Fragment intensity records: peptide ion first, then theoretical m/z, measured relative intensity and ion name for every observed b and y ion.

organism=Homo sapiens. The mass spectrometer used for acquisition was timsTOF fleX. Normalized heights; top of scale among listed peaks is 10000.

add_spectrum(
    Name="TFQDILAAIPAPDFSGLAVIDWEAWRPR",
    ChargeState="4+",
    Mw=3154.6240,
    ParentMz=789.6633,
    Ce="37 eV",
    masses=[492.209,500.759,605.293,685.389,718.377,784.920,789.414,860.451,901.970,973.535,1000.511,1008.010,1043.529,1070.588,1092.055,1148.597,1332.719],
    heights=[6021,4077,3979,1019,1213,5146,5581,3884,2185,7427,1116,6553,3252,2671,10000,3496,2379],
    label=["b(4)","y(7)++","b(5)","y(5)","b(6)","y(13)++","b(7)","b(8)","y(15)++","b(9)","y(7)","y(17)++","y(18)++","b(10)","y(19)++","y(20)++","y(24)++"]
)

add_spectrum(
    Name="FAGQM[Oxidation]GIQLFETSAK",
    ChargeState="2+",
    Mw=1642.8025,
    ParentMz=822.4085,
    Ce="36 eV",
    masses=[219.113,305.182,404.193,406.230,535.272,551.228,608.250,682.341,721.334,795.425,849.392,923.483,962.476,1036.567,1093.589,1109.545,1240.624],
    heights=[5464,4163,10000,4473,8262,6333,3604,5898,3540,3291,6831,3975,3291,1428,9443,3914,4038],
    label=["b(2)","y(3)","b(4)","y(4)","y(5)","b(5)","b(6)","y(6)","b(7)","y(7)","b(8)","y(8)","b(9)","y(9)","y(10)","b(10)","y(11)"]
)

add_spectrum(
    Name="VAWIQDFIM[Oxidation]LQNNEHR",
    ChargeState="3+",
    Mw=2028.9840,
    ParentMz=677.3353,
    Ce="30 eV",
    masses=[312.178,335.157,357.192,441.220,470.276,529.246,585.788,598.335,659.322,716.836,780.865,797.365,837.407,860.430,910.449,930.447,965.965,1057.484,1432.664],
    heights=[4734,2134,5332,4666,4468,6802,3999,3132,5601,3933,7402,3601,10000,2200,3267,5669,4399,4934,667],
    label=["y(2)","y(5)++","b(3)","y(3)","b(4)","y(8)++","y(9)++","b(5)","y(10)++","y(11)++","y(12)++","y(6)","y(13)++","b(7)","y(7)","y(14)++","y(15)++","y(8)","y(11)"]
)

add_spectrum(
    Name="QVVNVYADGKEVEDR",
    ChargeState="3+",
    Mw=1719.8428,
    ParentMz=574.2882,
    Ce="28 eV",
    masses=[290.146,327.203,388.201,416.712,419.188,474.225,509.744,518.257,540.314,591.275,640.810,647.299,697.831,716.359,747.365,775.394,796.899,832.416,947.443,1018.480,1181.543,1280.612],
    heights=[4761,3572,2905,5620,4475,5669,6904,2620,2238,10000,3191,4429,4048,6191,7954,2905,4048,1095,4048,4951,1952,1952],
    label=["y(2)","b(3)","y(6)++","y(7)++","y(3)","y(8)++","y(9)++","y(4)","b(5)","y(10)++","y(11)++","y(5)","y(12)++","b(13)++","y(13)++","y(6)","y(14)++","y(7)","y(8)","y(9)","y(10)","y(11)"]
)